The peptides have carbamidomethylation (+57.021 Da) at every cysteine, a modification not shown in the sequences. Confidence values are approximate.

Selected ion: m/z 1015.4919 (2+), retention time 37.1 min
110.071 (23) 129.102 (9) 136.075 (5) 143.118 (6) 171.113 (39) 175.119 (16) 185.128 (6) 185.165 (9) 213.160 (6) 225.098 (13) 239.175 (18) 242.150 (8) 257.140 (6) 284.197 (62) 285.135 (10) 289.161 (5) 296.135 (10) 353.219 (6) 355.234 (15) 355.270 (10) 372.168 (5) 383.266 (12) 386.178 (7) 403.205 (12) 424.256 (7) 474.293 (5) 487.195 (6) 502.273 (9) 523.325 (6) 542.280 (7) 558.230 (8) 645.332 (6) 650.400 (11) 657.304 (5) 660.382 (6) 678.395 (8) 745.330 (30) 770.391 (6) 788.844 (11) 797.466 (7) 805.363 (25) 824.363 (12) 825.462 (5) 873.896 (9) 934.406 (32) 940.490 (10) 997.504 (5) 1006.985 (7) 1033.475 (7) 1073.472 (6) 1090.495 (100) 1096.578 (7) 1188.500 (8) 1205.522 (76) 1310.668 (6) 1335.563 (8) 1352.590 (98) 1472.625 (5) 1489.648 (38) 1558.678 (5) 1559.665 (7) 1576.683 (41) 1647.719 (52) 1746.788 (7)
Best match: VALVASHFDGVECE[+14.0157]VNNR, probable
Formula: C86H136N26O29S
Precursor error: +0.3 ppm
Share of listed intensity explained: 91%
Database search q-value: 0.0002
Residues the ladder does not order: V1-A2
Ion assignments:
110.071 (23)[imm H] 129.102 (9)[n/a] 136.075 (5)[n/a] 143.118 (6)[a2] 171.113 (39)[b2] 175.119 (16)[y1] 185.128 (6)[AL internal] 185.165 (9)[LV-CO internal] 213.160 (6)[LV internal] 225.098 (13)[SH internal] 239.175 (18)[n/a] 242.150 (8)[n/a] 257.140 (6)[HF-CO internal] 284.197 (62)[b3] 285.135 (10)[HF internal] 289.161 (5)[y2] 296.135 (10)[ASH internal] 353.219 (6)[n/a] 355.234 (15)[ALVA internal] 355.270 (10)[a4] 372.168 (5)[SHF internal] 383.266 (12)[b4] 386.178 (7)[y3-NH3] 403.205 (12)[y3] 424.256 (7)[n/a] 474.293 (5)[n/a] 487.195 (6)[SHFD internal] 502.273 (9)[y4] 523.325 (6)[b6-H2O] 542.280 (7)[n/a] 558.230 (8)[n/a] 645.332 (6)[y5] 650.400 (11)[a7] 657.304 (5)[n/a] 660.382 (6)[b7-H2O] 678.395 (8)[b7] 745.330 (30)[y12++] 770.391 (6)[n/a] 788.844 (11)[y13++] 797.466 (7)[a8] 805.363 (25)[y6] 824.363 (12)[y14++] 825.462 (5)[b8] 873.896 (9)[y15++] 934.406 (32)[y7] 940.490 (10)[b9] 997.504 (5)[b10] 1006.985 (7)[parent-NH3++] 1033.475 (7)[y8] 1073.472 (6)[y9-NH3] 1090.495 (100)[y9] 1096.578 (7)[b11] 1188.500 (8)[y10-NH3] 1205.522 (76)[y10] 1310.668 (6)[n/a] 1335.563 (8)[y11-NH3] 1352.590 (98)[y11] 1472.625 (5)[y12-NH3] 1489.648 (38)[y12] 1558.678 (5)[y13-H2O] 1559.665 (7)[y13-NH3] 1576.683 (41)[y13] 1647.719 (52)[y14] 1746.788 (7)[y15]

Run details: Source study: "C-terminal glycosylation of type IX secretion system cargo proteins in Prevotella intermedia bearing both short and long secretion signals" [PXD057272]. The biological source of the sample is Prevotella intermedia ATCC 25611 = DSM 20706. Recorded for this sample: strain: ATCC 25611; medium: brain-heart infusion and tryptic soy broth with hemin, vitamin K and cysteine; time: 24 h growth. Enzymatic digestion was performed using trypsin. Instrument of acquisition: Orbitrap Fusion Lumos.